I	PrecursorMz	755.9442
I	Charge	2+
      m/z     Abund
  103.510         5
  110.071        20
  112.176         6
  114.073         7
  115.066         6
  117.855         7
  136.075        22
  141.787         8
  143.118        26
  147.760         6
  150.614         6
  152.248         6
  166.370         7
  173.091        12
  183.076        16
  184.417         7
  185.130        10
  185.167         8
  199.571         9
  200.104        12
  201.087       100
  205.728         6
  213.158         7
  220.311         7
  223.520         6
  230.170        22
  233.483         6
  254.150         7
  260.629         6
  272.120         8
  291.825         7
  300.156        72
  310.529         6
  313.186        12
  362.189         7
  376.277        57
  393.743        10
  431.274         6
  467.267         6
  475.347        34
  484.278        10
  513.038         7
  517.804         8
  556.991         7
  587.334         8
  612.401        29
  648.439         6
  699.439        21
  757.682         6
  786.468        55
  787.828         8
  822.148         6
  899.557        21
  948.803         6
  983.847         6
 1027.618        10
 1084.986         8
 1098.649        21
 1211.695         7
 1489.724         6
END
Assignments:
ion	m/z
y1+	376.277
y2+	475.347
y3+	612.401
y4+	699.439
y5+	786.468
y6+	899.557
y7+	1027.618
y8+	1098.649
b2+	201.087
b3+	300.156
b5+	484.278
b2-H2O+	183.076
a2+	173.091
int(IA)	185.130
int(VI-CO)	185.167
int(AQ)	200.104
int(VI)	213.158
int(IAQ)	313.186
H immonium	110.071
tag ion	230.170
Suggested sequence: EAVIAQISSHVK(+229.16) (confidence 99%)
Modified residues: a TMT 6/10/11-plex tag on K12
Precursor error: +1.4 ppm
Matched intensity: 64%
Bonds covered: 10 of 11
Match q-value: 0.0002
Observed mass: 1509.874 Da
Residues whose order the peaks leave open: E1-A2

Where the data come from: Sampled organism(s): Mus musculus. Recorded for this sample: material: brain myelin; mixed conditions: wild type and FA2H knockout at 6, 13 and 17 months. Digestion protease: trypsin. Spectra were acquired on LTQ Orbitrap Velos. Fragments with a clear isotope pattern were recalculated as singly charged ions.